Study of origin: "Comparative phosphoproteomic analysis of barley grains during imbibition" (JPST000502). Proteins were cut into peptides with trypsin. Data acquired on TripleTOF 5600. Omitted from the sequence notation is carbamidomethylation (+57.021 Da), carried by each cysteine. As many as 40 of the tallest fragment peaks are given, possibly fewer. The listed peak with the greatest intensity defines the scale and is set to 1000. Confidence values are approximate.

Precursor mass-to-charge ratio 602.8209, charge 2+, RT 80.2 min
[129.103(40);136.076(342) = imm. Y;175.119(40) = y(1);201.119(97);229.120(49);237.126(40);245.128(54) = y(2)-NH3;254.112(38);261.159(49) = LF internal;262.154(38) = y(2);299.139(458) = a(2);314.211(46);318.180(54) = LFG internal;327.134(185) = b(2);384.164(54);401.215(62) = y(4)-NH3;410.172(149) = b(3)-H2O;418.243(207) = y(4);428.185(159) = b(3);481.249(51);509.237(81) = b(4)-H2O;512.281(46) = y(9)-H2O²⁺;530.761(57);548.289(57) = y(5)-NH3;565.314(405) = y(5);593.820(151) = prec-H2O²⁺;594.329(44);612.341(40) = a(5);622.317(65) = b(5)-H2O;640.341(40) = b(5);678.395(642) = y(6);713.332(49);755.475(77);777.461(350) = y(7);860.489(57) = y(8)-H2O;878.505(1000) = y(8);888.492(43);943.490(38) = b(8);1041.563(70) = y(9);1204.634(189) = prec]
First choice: YYTVLFGVSR (0.99)
Modified residues: none
Formula: C58H85N13O15
Precursor error: -1.3 ppm
Share of listed intensity explained: 88%
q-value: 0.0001
Residues whose order the peaks leave open: G7-V8